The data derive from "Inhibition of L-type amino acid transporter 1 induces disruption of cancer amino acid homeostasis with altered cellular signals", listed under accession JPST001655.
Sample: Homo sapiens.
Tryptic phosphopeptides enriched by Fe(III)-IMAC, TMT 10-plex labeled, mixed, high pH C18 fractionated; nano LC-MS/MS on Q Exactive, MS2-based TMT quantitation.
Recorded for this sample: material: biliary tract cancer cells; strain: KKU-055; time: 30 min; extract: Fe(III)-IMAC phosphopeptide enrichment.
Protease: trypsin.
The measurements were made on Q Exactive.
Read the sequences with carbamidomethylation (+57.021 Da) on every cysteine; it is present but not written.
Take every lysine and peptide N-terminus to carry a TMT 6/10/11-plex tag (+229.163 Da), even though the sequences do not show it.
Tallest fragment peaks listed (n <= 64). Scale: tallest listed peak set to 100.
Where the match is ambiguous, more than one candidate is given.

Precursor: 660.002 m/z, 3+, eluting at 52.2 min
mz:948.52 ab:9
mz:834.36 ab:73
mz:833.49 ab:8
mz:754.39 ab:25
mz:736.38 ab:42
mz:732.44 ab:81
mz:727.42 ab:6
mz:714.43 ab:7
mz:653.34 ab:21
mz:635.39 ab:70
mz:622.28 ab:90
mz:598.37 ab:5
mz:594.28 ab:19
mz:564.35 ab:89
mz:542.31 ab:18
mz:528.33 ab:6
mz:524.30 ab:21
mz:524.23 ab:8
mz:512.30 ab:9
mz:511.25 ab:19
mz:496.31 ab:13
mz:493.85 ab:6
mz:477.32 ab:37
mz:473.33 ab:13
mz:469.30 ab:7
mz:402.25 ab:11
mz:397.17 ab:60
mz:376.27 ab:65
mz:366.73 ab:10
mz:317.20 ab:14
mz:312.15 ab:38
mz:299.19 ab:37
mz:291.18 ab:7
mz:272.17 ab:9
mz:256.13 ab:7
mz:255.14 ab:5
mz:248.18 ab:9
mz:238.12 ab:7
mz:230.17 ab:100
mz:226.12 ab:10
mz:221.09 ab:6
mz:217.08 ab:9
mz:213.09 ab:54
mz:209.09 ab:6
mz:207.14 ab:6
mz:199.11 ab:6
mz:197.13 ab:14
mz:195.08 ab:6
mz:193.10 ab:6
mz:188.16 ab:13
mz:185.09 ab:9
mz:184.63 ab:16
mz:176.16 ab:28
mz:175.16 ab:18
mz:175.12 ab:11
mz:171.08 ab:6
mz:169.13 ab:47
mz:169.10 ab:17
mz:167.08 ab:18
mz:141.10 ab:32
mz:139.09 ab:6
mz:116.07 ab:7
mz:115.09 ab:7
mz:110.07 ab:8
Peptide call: S(+79.97)PQPDPVDTPASTK
P(correct): 98%
Matched intensity: 72% | Bond coverage: 11 of 13 | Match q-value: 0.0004 | From protein: Proliferation marker protein Ki-67 (MKI67, P46013) | Protein positions: 2344-2357 | Protein's organism: Homo sapiens | Residues the ladder does not order: P2-Q3, P4-D5
Labelled peaks: 376.27 y1 | 477.32 y2 | 564.35 y3 | 635.39 y4 | 732.44 y5 | 366.73 y5 2+ | 833.49 y6 | 948.52 y7 | 524.30 y8 2+ | 397.17 b1 | 622.28 b3 | 834.36 b5 | 714.43 y5-H2O | 736.38 b5-H3PO4 | 594.28 a3 | 141.10 internal-PA-CO | 169.10 internal-PA | 169.13 internal-PV-CO | 185.09 internal-PD-CO | 197.13 internal-PV | 199.11 internal-TP | 213.09 internal-PD | 217.08 internal-DT | 226.12 internal-PQ | 238.12 internal-PAS-H2O | 256.13 internal-PAS | 312.15 internal-DPV | 524.23 internal-PDPVD | 230.17 cleaved tag